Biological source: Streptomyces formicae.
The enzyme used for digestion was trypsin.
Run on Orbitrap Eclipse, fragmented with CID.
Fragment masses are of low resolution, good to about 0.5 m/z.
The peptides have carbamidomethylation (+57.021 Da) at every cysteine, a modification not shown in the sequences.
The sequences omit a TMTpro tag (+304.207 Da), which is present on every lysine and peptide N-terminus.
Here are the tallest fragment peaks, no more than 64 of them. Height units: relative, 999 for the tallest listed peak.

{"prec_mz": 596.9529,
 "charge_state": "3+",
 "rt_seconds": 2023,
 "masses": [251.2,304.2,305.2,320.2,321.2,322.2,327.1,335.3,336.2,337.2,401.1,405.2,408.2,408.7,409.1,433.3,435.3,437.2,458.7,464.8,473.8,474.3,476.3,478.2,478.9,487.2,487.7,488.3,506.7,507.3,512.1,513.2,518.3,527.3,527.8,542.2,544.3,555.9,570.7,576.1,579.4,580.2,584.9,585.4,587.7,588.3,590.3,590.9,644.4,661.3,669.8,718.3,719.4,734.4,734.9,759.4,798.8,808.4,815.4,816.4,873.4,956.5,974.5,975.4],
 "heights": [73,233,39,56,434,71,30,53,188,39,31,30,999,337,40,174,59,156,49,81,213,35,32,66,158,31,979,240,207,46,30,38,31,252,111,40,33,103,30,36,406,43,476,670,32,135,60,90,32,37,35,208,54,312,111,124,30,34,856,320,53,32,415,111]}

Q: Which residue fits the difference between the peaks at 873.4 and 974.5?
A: The residue matching the gap of 101.1 is threonine (T), residue mass 101.0.

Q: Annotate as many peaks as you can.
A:
y2: 304.2
a2: 405.2
y8 2+: 408.2
b2: 433.3
b8 2+: 437.2
y9 2+: 458.7
y4: 476.3
b9-H2O 2+ or y10-NH3 2+: 478.9
b9 2+ or y10 2+: 487.7
y11-H2O 2+: 506.7
b10-H2O 2+: 527.3
b11-H2O 2+: 555.9
y5: 590.3
parent-H2O 3+: 590.9
b5: 644.4
y6: 661.3
y7: 718.3
y7 13C: 719.4
b15-H2O 2+: 734.4
b6: 759.4
y8: 815.4
b8: 873.4
b9: 974.5
b9 13C: 975.4

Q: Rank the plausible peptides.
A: GAPGGDGGTPGANGDER
Match confidence: high, 99%